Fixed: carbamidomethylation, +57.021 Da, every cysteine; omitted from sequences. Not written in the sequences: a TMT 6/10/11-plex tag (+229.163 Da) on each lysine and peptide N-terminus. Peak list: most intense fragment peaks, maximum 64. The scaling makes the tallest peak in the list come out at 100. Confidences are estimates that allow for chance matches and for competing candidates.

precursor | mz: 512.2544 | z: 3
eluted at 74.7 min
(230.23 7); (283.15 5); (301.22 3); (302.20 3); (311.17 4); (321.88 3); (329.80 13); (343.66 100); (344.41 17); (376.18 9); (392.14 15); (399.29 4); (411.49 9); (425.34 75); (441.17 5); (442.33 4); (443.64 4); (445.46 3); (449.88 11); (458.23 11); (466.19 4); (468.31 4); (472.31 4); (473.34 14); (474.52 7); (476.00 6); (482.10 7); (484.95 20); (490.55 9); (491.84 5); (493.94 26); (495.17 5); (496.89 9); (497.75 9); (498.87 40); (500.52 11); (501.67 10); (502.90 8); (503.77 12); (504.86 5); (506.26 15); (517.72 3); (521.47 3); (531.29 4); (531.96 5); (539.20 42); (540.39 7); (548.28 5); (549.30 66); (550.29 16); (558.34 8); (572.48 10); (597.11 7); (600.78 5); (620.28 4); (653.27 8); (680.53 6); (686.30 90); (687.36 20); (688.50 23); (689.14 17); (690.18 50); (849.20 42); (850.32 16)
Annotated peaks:
392.14  y3 +GCR
539.20  y4 +F
849.20  y6 +YF
493.94  y7²⁺ +H
549.30  b3 +GYV
498.87  b6²⁺ +HYF
572.48  b7²⁺ +F
600.78  b8²⁺ +G
531.29  b3-H2O
343.66  y5²⁺ or b4²⁺
425.34  b5²⁺ or y6²⁺
686.30  y5 or b4
506.26  p-H2O³⁺
540.39  y4 13C
550.29  b3 13C
850.32  y6 13C
Potential peptides:
1. GYVHYFFGCR	0.99
Modified residues: only the fixed ones
Molecular formula: C70[13C]4H100N17[15N]O16S
Calculated monoisotopic mass: 1533.7390 Da
Explained intensity: 57%
Cleavages seen: 5 of 9
Protein: Sulfhydryl oxidase 1 (QSOX1, O00391)
Organism: Homo sapiens
Precursor neutral mass: 1533.741 Da
Order not fixed by the main ion series: G1-V3, Y5-F6, C9-R10

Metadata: The sample analysed here came from Homo sapiens. Sample conditions: run type: fraction series; material: hiPSC-derived pancreatic endocrine cells and adult pancreatic islets (mixed in TMT pool); extract: basic pH reversed-phase peptide fraction. The proteins were cleaved with trypsin. Fragmentation: CID; instrument: Orbitrap Fusion. Fragment tolerance: 0.5 m/z.